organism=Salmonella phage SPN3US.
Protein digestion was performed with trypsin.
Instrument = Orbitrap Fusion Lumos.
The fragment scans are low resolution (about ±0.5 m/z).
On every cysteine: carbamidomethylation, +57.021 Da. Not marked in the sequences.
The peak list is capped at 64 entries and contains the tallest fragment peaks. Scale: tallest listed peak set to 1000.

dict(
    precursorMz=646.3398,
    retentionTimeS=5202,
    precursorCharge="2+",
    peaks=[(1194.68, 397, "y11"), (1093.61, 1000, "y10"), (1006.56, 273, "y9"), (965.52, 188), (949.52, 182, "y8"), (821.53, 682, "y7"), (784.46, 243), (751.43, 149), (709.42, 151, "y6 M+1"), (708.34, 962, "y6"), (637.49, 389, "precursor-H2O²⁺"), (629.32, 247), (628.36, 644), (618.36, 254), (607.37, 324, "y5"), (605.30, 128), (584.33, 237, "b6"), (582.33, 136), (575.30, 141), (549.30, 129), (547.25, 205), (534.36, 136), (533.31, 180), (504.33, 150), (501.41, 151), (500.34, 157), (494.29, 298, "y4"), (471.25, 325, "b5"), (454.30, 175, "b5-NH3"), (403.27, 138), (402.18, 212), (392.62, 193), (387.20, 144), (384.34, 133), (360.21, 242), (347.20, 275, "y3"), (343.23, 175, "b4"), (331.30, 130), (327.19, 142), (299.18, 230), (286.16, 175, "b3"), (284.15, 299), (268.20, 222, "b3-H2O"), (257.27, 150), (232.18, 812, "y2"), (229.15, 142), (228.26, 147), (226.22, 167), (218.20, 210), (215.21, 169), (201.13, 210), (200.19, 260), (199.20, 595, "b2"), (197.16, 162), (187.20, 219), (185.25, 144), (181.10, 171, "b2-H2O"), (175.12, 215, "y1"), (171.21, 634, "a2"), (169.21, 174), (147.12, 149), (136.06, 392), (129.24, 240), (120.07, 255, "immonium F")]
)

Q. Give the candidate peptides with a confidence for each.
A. PTSGQITLFDGR [99%]

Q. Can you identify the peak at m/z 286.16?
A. For m/z 286.16, the assignment is b3: the first 3 residues (PTS), charge 1+.

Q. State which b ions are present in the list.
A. b2, b3, b4, b5 and b6.